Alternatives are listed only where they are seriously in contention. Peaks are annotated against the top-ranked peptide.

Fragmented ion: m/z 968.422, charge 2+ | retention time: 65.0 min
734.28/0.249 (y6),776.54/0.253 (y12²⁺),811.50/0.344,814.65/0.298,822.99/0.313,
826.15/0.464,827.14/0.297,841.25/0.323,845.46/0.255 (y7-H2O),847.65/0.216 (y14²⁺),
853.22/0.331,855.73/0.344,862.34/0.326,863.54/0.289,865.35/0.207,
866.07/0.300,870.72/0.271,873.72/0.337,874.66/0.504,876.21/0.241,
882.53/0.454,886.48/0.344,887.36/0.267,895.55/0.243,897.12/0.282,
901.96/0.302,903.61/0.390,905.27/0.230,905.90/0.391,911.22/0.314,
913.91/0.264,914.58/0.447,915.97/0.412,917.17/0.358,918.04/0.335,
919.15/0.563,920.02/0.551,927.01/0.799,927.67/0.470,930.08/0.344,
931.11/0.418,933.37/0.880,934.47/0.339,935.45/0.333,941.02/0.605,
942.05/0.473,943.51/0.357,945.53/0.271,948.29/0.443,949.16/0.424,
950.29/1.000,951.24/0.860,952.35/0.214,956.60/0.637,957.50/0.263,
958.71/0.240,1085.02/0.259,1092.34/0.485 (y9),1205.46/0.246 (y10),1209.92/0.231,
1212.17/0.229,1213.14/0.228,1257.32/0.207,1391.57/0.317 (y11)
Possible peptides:
  ELAAC(cam)WLNDEDDTDLR [90%]
Modified residues: carbamidomethylation on C5; Calculated monoisotopic mass: 1934.8316 Da; Bonds covered: 6 of 15; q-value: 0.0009; Order not fixed by the main ion series: E1-L2, N8-E10, D11-R16

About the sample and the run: The digesting enzyme was trypsin. The fragments were produced by CID. Fragment m/z values are accurate only to about 0.5.